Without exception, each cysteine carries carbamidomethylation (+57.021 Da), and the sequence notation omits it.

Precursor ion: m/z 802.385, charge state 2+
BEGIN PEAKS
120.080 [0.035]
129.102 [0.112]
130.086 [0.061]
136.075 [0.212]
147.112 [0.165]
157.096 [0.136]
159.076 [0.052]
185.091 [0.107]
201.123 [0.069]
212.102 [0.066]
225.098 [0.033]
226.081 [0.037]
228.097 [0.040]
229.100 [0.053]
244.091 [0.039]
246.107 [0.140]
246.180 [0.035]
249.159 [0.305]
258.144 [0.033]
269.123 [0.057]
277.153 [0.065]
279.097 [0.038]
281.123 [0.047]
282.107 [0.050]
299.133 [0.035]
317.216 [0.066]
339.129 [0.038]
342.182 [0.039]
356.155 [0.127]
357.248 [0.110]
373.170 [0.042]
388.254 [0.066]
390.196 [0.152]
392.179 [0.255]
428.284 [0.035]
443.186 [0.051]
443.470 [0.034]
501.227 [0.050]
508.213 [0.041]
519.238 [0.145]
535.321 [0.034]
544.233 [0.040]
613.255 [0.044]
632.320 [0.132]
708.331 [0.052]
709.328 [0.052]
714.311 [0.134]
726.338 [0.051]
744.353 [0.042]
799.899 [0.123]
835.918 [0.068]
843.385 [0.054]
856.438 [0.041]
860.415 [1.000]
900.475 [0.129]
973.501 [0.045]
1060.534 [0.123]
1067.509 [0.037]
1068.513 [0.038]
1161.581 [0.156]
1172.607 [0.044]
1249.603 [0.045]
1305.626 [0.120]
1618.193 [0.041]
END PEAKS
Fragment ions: 129.102 y1-H2O, 130.086 y1-NH3, 147.112 y1, 157.096 a2, 185.091 b2, 201.123 int(SI), 212.102 int(PN), 226.081 int(EN-H2O), 228.097 int(GST-H2O), 229.100 int(PM), 244.091 int(EN), 246.107 int(GST), 258.144 y2-H2O, 269.123 int(PNG), 281.123 b3-H2O, 282.107 b3-NH3, 299.133 b3, 339.129 b4-NH3, 342.182 int(IPM), 356.155 b4, 373.170 y3-NH3, 390.196 y3, 443.186 b5, 501.227 y4-H2O, 519.238 y4, 544.233 b6, 613.255 b7-H2O, 632.320 y5, 714.311 int(PMIENE), 726.338 b8-H2O, 744.353 b8, 843.385 y7-NH3, 860.415 y7, 973.501 y8, 1060.534 y9, 1067.509 b11-H2O, 1068.513 b11-H2O M+1, 1161.581 y10, 1305.626 y12
Possible peptides:
- SPNGSTSIPMIENEK (0.99)
Modified residues: none | Monoisotopic mass: 1602.7559 Da | Bonds covered: 11 of 14 | Residues the ladder does not order: S1-P2, P9-M10, N13-E14

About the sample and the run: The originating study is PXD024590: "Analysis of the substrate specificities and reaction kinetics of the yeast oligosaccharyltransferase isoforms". Sample source (organism): Saccharomyces cerevisiae. Sample details: strain: BY4742 derivative; material: purified oligosaccharyltransferase complex; genotype: OST3 complex only (ost6 deletion, OST3 overexpression, OST4-1D4 tag); extract: tryptic peptides, EndoH deglycosylated. Digested with trypsin. Acquired on Q Exactive with HCD.